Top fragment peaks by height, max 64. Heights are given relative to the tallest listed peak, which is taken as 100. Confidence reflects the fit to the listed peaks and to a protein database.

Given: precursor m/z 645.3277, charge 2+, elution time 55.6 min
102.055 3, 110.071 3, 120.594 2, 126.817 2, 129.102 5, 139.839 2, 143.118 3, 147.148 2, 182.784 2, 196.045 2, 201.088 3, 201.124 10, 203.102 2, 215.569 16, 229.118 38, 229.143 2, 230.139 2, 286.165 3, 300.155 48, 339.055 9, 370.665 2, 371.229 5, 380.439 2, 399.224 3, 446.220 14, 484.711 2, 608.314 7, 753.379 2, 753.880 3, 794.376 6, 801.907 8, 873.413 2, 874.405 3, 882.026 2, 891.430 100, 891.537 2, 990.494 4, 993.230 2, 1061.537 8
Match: VEAVPGEGFQTR [fairly confident, 90%]
Mods: none
Chemical formula: C56H88N16O19
Mass error: -0.2 ppm
Intensity explained: 76%
Backbone bonds with an ion: 5 of 11
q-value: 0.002
Precursor neutral mass: 1288.641 Da
Termini: one end was not made by the enzyme
Order taken from the database: V1-E2, G6-E7, G8-R12
Peaks accounted for:
102.055 3 "Imm-E", 110.071 3 "?", 120.594 2 "?", 126.817 2 "?", 129.102 5 "?", 139.839 2 "?", 143.118 3 "?", 147.148 2 "?", 182.784 2 "?", 196.045 2 "?", 201.088 3 "EA internal", 201.124 10 "a2", 203.102 2 "?", 215.569 16 "?", 229.118 38 "b2", 229.143 2 "?", 230.139 2 "?", 286.165 3 "?", 300.155 48 "b3", 339.055 9 "?", 370.665 2 "?", 371.229 5 "a4", 380.439 2 "?", 399.224 3 "b4", 446.220 14 "y8^2+", 484.711 2 "?", 608.314 7 "y5", 753.379 2 "?", 753.880 3 "?", 794.376 6 "y7", 801.907 8 "?", 873.413 2 "y8-18", 874.405 3 "y8-17", 882.026 2 "?", 891.430 100 "y8", 891.537 2 "?", 990.494 4 "y9", 993.230 2 "?", 1061.537 8 "y10"

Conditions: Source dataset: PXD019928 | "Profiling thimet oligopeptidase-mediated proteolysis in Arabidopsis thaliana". Source species: Arabidopsis thaliana. Recorded for this sample: strain: Col-0; material: leaf (rosette); time: 6 weeks; extract: TCA/acetone extract, SCX peptide enrichment. Proteins were cut into peptides with trypsin. Data acquired on Q Exactive HF-X.